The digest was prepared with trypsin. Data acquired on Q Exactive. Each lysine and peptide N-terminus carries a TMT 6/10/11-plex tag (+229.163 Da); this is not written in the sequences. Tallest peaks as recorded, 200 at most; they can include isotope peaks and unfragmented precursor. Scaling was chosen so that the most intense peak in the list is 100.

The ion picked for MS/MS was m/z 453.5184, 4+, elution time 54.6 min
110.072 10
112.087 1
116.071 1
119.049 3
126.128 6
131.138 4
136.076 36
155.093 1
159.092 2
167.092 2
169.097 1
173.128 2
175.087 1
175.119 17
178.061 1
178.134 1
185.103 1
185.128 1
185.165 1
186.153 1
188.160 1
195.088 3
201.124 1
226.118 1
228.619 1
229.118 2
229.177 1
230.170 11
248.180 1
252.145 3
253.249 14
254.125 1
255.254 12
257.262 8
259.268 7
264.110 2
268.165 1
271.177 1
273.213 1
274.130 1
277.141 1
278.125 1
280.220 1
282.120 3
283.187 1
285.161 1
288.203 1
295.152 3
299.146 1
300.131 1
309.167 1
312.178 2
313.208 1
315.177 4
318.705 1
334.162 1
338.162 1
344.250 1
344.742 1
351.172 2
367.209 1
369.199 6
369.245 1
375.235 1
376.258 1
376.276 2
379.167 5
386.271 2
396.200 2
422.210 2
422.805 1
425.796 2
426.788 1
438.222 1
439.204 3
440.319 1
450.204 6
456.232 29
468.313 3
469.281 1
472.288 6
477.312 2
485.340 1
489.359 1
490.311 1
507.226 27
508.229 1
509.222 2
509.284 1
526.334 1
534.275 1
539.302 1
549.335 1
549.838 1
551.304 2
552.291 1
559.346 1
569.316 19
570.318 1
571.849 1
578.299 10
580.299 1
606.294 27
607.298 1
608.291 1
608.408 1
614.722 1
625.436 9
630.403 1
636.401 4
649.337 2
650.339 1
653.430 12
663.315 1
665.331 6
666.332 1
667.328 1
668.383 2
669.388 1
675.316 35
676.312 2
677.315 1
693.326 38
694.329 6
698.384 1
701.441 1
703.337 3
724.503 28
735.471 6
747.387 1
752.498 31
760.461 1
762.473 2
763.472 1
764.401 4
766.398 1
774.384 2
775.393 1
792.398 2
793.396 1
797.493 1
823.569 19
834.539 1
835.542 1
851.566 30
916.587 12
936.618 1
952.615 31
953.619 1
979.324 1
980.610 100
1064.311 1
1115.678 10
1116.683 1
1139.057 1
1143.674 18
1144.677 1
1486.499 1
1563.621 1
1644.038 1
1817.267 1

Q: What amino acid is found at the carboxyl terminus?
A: R, that is, arginine.

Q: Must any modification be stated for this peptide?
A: No modifications to list.

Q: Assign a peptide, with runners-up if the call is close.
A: {"RVPAVVEYVLSGHR": "99%"}

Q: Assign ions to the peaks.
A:
980.610  b7
136.076  Y immonium
952.615  a7
752.498  b5
851.566  b6
456.232  y4
724.503  a5
569.316  y5
823.569  a6
1143.674  b8
175.119  y1
653.430  b4
230.170  tag ion
1115.678  a8
110.072  H immonium
625.436  a4
369.199  y3
126.128  reporter ion
735.471  b5-NH3
636.401  b4-NH3
131.138  reporter ion
468.313  b2-NH3
195.088  int. GH
295.152  y2-NH3
439.204  y4-NH3
282.120  int. SGH
386.271  b1
312.178  y2
167.092  int. GH-CO
668.383  y6
264.110  int. SGH-H2O
551.304  y5-H2O
229.118  int. VE
173.128  int. LS-CO
438.222  y4-H2O
169.097  int. PA
185.103  y3(2+)
228.619  y4(2+)
552.291  y5-NH3
112.087  R-NH3 immonium
834.539  b6-NH3
485.340  b2
201.124  int. LS
283.187  b3-NH3(2+)
268.165  int. VPA
953.619  a7 iso1
285.161  y5(2+)
1116.683  a8 iso1
318.705  b4-NH3(2+)
835.542  b6-NH3 iso1
1144.677  b8 iso1
669.388  y6 iso1
570.318  y5 iso1

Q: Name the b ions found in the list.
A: b1, b2, b4, b5, b6, b7 and b8.

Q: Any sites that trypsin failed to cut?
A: Uncut after R1; total 1.

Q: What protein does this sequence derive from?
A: Translin-1 (KIW84_051820, A0A9D5AE82, Pisum sativum), residues 718 to 731 (not unique: other genes encoding it, 3).

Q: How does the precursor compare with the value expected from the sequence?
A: The calculated m/z equals 453.5177; accordingly, the error equals +1.6 ppm.